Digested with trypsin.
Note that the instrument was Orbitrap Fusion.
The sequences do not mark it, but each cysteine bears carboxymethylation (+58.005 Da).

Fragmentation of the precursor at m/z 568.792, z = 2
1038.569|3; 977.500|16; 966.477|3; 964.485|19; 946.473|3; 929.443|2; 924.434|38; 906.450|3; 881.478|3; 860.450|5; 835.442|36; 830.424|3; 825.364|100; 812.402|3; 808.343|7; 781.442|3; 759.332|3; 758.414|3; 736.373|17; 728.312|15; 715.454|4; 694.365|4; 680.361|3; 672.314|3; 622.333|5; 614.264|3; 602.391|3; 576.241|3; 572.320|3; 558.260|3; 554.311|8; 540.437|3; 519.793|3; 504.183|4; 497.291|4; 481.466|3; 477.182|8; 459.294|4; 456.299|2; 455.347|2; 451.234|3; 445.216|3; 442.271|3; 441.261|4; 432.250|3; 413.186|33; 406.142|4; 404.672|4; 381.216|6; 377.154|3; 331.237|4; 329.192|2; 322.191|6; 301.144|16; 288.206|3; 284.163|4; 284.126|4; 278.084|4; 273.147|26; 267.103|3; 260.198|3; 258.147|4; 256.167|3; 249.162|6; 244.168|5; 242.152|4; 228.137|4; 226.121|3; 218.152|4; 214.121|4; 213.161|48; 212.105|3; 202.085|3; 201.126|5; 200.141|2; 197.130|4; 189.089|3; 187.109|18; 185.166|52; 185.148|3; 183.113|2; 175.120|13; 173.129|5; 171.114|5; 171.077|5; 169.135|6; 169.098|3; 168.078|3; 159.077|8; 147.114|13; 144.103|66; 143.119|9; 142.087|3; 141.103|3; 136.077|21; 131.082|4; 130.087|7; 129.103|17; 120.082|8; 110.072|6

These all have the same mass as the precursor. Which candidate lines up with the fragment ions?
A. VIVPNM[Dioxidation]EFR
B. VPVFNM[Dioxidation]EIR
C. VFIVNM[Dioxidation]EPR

Pick A, VIVPNM[Dioxidation]EFR. Ion matches (b and y): 9 for A, 3 for B and 3 for C.

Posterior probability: 0.90
Peak identities: immonium F (120.082), y1 (175.120), a2 (185.166), b2 (213.161), y2 (322.191), y6-NH3++ (404.672), y6++ (413.186), y3 (451.234), int PNM[Dioxidation]E (504.183), y4 (614.264), y5 (728.312), y6-NH3 (808.343), y6 (825.364), y7 (924.434)